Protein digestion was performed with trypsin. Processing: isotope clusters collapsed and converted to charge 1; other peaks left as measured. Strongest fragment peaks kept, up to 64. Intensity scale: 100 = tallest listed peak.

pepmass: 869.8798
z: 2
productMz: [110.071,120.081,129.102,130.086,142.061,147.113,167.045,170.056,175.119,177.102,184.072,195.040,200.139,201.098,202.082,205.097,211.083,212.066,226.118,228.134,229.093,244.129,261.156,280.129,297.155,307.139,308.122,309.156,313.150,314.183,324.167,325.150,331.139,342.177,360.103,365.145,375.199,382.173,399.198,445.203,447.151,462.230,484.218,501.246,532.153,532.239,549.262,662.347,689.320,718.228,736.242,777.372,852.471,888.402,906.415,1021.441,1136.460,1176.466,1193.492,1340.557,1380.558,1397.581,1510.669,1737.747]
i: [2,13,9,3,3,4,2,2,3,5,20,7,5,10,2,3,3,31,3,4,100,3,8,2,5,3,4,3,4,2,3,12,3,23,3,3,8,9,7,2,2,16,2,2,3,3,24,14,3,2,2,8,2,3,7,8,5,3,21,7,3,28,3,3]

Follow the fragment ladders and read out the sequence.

Precursor: m/z 869.8798; charge: 2+; neutral mass: 1737.745 Da.

y series | from C-terminus | start H2O + H+ (19.018):
y1 147.113: +128.095 = K
y2 261.156: +114.043 = N
y3 375.199: +114.043 = N
y4 462.230: +87.031 = S
y5 549.262: +87.032 = S
y6 662.347: +113.085 = L/I
y7 777.372: +115.025 = D
y8 906.415: +129.043 = E
y9 1021.441: +115.026 = D
y10 1136.460: +115.019 = D
y11 1193.492: +57.032 = G
y12 1340.557: +147.065 = F
y13 1397.581: +57.024 = G
y14 1510.669: +113.088 = L/I
Intact peptide (MH+) less the final y ion: 228.08 = a mass that would fit M + P, or N + N

b ions read from the N-terminal end; the starting point is a proton (1.007):
b2 229.093: +228.086 = a mass that would fit M + P, or N + N
b3 342.177: +113.084 = L/I
b4 399.198: +57.021 = G

These singly charged ions give only part of the sequence: (228.086 Da)LGFGDDEDLSSNNK. Each L may be isoleucine.

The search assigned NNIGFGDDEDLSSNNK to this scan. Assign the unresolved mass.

228.086 = NN (calculated 228.086)
The peptide's calculated mass is 1737.744 Da.

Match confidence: 0.99
Peak labels:
120.081 → immonium F
129.102 → y1-18
130.086 → y1-17
147.113 → y1
177.102 → GF-28 internal
184.072 → SN-18 internal
200.139 → NI-28 internal
201.098 → a2
202.082 → SN internal
205.097 → GF internal
211.083 → b2-18
212.066 → b2-17
228.134 → NI internal
229.093 → b2
244.129 → y2-17
261.156 → y2
314.183 → a3
324.167 → b3-18
325.150 → b3-17
342.177 → b3
360.103 → DDE internal
375.199 → y3
382.173 → b4-17
399.198 → b4
445.203 → y4-17
462.230 → y4
532.239 → y5-17
549.262 → y5
662.347 → y6
777.372 → y7
888.402 → y8-18
906.415 → y8
1021.441 → y9
1136.460 → y10
1176.466 → y11-17
1193.492 → y11
1340.557 → y12
1380.558 → y13-17
1397.581 → y13
1510.669 → y14